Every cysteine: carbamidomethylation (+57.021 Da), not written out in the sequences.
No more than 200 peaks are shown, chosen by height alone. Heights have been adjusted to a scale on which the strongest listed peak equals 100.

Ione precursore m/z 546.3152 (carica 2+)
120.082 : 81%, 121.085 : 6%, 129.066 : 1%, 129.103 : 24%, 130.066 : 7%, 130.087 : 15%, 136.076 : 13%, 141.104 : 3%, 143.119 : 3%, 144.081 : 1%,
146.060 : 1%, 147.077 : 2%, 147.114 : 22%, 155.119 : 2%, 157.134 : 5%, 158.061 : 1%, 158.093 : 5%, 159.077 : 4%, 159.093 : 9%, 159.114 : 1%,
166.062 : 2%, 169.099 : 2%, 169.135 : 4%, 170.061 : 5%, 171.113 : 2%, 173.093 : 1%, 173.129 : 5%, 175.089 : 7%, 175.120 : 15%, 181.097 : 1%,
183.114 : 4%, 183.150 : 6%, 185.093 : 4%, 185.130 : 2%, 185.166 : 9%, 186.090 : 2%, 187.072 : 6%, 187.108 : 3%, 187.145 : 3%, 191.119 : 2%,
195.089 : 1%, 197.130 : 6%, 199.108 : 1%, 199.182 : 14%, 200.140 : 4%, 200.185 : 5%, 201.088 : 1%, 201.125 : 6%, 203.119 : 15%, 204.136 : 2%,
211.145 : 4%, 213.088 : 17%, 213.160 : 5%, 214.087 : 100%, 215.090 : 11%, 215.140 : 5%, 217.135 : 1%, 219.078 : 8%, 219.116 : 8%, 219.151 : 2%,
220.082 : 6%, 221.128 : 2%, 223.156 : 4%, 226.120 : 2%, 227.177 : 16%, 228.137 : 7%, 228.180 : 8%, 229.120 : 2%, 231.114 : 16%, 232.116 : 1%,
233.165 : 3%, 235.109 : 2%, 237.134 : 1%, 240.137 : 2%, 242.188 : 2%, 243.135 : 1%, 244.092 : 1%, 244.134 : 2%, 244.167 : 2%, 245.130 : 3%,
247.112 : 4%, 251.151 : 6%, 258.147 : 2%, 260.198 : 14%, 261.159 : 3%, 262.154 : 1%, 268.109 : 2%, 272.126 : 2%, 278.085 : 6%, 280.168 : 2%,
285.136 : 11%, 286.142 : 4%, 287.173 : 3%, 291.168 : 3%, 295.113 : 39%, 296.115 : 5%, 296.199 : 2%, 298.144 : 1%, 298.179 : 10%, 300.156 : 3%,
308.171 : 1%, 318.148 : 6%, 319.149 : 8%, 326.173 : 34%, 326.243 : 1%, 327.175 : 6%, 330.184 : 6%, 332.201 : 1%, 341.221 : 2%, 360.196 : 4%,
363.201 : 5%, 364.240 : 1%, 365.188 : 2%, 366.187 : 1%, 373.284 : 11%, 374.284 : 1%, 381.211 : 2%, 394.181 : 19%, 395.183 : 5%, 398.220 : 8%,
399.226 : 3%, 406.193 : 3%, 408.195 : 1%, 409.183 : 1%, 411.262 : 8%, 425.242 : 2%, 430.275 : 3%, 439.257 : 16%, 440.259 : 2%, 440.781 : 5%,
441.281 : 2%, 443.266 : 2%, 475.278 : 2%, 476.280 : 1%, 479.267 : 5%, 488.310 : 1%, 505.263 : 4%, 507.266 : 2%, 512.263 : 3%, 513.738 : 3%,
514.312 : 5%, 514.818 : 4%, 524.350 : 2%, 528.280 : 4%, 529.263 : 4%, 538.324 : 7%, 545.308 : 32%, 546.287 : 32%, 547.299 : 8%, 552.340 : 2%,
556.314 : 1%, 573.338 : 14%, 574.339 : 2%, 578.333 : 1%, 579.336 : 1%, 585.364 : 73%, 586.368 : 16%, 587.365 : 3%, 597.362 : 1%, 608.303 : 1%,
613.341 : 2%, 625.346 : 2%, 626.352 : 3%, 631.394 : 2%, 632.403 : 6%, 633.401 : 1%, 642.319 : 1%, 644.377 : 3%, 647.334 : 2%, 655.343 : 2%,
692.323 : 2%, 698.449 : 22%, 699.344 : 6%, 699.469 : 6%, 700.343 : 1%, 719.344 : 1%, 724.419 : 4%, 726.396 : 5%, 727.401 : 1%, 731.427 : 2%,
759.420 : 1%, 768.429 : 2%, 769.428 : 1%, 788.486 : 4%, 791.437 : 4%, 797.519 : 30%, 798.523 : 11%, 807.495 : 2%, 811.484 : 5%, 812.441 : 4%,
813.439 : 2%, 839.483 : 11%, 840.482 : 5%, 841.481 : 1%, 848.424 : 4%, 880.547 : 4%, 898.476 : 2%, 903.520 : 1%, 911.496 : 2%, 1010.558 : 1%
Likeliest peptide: FM(+15.99)VIPDILK (prob. 0.99)
Modifications: oxidation on M2 | Chemical formula: C52H86N10O13S | Calculated mass: 1090.6097 Da | Bond coverage: 7 of 8 | Residues whose order the peaks leave open: F1-M2
Explained peaks: 120.08: F immonium, 121.09: F immonium+i, 129.10: y1-18, 130.09: y1-17, 147.11: y1, 231.11: b2-64, 232.12: b2-64+i, 242.19: y2-18, 260.20: y2, 295.11: b2, 296.12: b2+i, 326.17: int. IPD, 327.18: int. IPD+i, 330.18: b3-64, 360.20: int. M(+15.99)VI, 373.28: y3, 374.28: y3+i, 394.18: b3, 395.18: b3+i, 425.24: int. VIPD, 439.26: int. IPDI, 440.26: int. IPDI+i, 443.27: b4-64, 488.31: y4, 507.27: b4, 585.36: y5, 586.37: y5+i, 698.45: y6, 719.34: b6, 768.43: b7-64, 769.43: b7-64+i, 797.52: y7, 798.52: y7+i

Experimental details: Sample origin: Arabidopsis thaliana. Soluble proteins from ground 6 DAS seedlings in HEPES buffer, short SDS-PAGE, in-gel trypsin digestion; nanoLC on a 40 cm C18 column, 60 min gradient, Q Exactive HF DDA (top 30). Sample details: strain: Col-0; genotype: wild type; material: seedlings (cotyledons); treatment: lincomycin; time: 6 days after sowing; extract: soluble protein fraction. Protease used: trypsin.